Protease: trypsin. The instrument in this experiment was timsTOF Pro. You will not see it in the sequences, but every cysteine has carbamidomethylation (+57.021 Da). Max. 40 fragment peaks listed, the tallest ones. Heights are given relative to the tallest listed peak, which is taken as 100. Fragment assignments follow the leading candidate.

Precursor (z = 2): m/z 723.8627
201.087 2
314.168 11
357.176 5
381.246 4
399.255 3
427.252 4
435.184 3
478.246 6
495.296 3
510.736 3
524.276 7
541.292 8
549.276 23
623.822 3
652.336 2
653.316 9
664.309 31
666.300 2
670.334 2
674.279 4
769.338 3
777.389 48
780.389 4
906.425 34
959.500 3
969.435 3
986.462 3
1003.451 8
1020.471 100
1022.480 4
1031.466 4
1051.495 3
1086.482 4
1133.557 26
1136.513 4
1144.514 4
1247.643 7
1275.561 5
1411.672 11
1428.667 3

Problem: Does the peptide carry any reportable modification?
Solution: No modifications to list.

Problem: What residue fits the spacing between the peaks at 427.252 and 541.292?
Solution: The step is 114.040; asparagine (N) has residue mass 114.043 and matches it.

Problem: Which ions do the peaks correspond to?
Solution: 201.087 -> b2+, 314.168 -> b3+, 357.176 -> internal INE, 399.255 -> a4+, 427.252 -> b4+, 478.246 -> y4+, 510.736 -> y9++, 524.276 -> b5-NH3+, 541.292 -> b5+, 549.276 -> y5+, 623.822 -> y11++, 652.336 -> b6-H2O+, 653.316 -> b6-NH3+, 664.309 -> y6+, 670.334 -> b6+, 777.389 -> y7+, 906.425 -> y8+, 1003.451 -> y9-NH3+, 1020.471 -> y9+, 1133.557 -> y10+

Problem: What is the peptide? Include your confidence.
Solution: EALINELDAMTAR
Reliability: confident, 99%

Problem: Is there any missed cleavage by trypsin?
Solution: The peptide contains none.